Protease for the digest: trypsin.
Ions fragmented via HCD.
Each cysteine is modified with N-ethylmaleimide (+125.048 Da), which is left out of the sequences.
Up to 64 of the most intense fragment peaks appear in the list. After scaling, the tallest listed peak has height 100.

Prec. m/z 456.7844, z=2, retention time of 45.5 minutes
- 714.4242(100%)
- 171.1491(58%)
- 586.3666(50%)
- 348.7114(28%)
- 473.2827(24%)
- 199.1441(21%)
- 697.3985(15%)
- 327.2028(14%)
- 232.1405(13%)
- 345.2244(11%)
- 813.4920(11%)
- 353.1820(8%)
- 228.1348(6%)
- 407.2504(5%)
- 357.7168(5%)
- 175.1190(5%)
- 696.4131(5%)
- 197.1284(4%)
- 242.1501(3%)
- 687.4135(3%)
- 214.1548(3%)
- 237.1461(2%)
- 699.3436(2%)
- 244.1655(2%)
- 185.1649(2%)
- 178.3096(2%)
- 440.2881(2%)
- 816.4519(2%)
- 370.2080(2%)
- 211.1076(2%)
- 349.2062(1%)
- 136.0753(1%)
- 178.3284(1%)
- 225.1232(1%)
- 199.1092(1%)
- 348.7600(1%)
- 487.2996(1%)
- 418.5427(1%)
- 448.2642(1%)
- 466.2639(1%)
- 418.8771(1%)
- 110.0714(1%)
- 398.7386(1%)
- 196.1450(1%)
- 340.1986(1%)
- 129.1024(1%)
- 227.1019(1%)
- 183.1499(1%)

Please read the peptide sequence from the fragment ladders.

The neutral mass calculated from the precursor m/z 456.7844 and charge 2+ is 911.554 Da.

Reading the y ions from the C-terminus, with water plus a proton (19.018) as the start:
y1 175.1190: +156.1012 = R
y2 232.1405: +57.0215 = G
y3 345.2244: +113.0839 = L/I
y4 473.2827: +128.0583 = Q
y5 586.3666: +113.0839 = L/I
y6 714.4242: +128.0576 = Q
y7 813.4920: +99.0678 = V
Gap from the last y ion to MH+: 99.07 = V

Start at 1.007 (a proton) and follow the b series from the N-terminus:
b2 199.1441: +198.1368 = a gap consistent with V + V
b3 327.2028: +128.0587 = Q
b4 440.2881: +113.0853 = L/I

Matched to VVQLQLGR, 911.555 Da calc. The ladders do not distinguish L from I.

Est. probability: 99%
Ion assignments:
m/z 714.4242: y6
m/z 171.1491: a2
m/z 586.3666: y5
m/z 473.2827: y4
m/z 199.1441: b2
m/z 697.3985: y6-NH3
m/z 327.2028: b3
m/z 232.1405: y2
m/z 345.2244: y3
m/z 813.4920: y7
m/z 228.1348: internal-VQ
m/z 407.2504: y7²⁺
m/z 357.7168: y6²⁺
m/z 175.1190: y1
m/z 242.1501: internal-QL
m/z 214.1548: internal-QL-CO
m/z 237.1461: y4²⁺
m/z 440.2881: b4
m/z 370.2080: internal-QLQ
m/z 349.2062: y6-NH3²⁺
m/z 398.7386: y7-NH3²⁺